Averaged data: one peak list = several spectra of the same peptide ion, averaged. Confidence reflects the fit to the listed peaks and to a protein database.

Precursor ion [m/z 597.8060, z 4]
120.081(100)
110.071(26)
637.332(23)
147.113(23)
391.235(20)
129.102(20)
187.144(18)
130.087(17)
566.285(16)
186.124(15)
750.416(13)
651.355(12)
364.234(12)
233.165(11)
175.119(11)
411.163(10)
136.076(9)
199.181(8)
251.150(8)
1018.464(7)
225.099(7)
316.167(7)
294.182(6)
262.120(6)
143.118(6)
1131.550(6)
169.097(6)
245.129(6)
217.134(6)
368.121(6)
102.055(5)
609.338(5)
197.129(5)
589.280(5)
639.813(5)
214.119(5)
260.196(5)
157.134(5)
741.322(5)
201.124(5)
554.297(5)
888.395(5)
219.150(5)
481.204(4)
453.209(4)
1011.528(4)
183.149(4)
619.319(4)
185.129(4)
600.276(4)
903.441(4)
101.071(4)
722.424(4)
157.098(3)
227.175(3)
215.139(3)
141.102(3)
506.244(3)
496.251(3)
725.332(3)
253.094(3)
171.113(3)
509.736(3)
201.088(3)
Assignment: LIHSGELFNVFLDDHPYPFK, probability 0.99
Modified residues: none | Elemental formula: C115H162N26O30 | Calculated monoisotopic mass: 2387.1950 Da | Bond coverage: 14 of 19 | Protein's organism: Escherichia coli
Fragment matches: 102.055 is imm. E; 110.071 is imm. H; 120.081 is imm. F; 129.102 is y1-H2O; 130.087 is y1-NH3; 136.076 is imm. Y; 147.113 is y1; 186.124 is int. NV-CO; 199.181 is a2; 214.119 is int. NV; 217.134 is b4-H2O^2; 225.099 is int. HS; 227.175 is b2; 245.129 is int. PF; 251.150 is int. IH; 253.094 is int. DH; 262.120 is int. FN; 294.182 is y2; 364.234 is b3; 368.121 is int. DDH; 391.235 is y3; 411.163 is int. HSGE; 481.204 is int. LDDH; 509.736 is y8^2; 554.297 is y4; 609.338 is a6; 619.319 is b6-H2O; 637.332 is b6; 639.813 is y10^2; 651.355 is y5; 722.424 is a7; 750.416 is b7; 903.441 is y7; 1011.528 is b9; 1018.464 is y8; 1131.550 is y9

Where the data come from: Sampled organism(s): Escherichia coli. Fragmentation type: HCD.